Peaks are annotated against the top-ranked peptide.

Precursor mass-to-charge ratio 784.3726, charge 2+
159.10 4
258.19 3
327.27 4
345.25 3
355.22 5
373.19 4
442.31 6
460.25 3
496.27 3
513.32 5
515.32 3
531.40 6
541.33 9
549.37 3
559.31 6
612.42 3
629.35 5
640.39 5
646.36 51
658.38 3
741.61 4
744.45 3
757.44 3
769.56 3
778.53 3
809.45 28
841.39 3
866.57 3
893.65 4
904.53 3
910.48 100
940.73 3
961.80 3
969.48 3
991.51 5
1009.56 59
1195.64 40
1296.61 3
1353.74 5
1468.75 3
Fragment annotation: 549.37 -> y5; 646.36 -> y6 +P; 809.45 -> y7 +Y; 910.48 -> y8 +T; 1009.56 -> y9 +V; 1195.64 -> y10 +W; 1296.61 -> y11 +T; 1353.74 -> y12 +G; 1468.75 -> y13 +D; 373.19 -> b4; 559.31 -> b5 +W; 658.38 -> b6 +V; 629.35 -> y6-NH3; 496.27 -> y9-H2O^2; 355.22 -> b4-H2O; 541.33 -> b5-H2O; 640.39 -> b6-H2O; 904.53 -> b8-H2O; 345.25 -> a4; 159.10 -> immonium W
Best match: VDGTWVTYPGSTER - high
Modifications: none
Elemental formula: C69H102N18O24
Calculated monoisotopic mass: 1566.7314 Da
Precursor error: -0.5 ppm

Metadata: Recorded for this sample: run type: fraction series; organism: Candidatus Nanohaloarchaeum antarcticus with Halorubrum lacusprofundi (enrichment co-culture); material: cells (whole cell protein extract); extract: SDS-PAGE gel slice, in-gel trypsin digest; fraction: gel slice 52-95 kDa. Cleavage enzyme: trypsin. Spectrometer: Orbitrap Fusion Lumos. The fragment scans are low resolution (about ±0.5 m/z).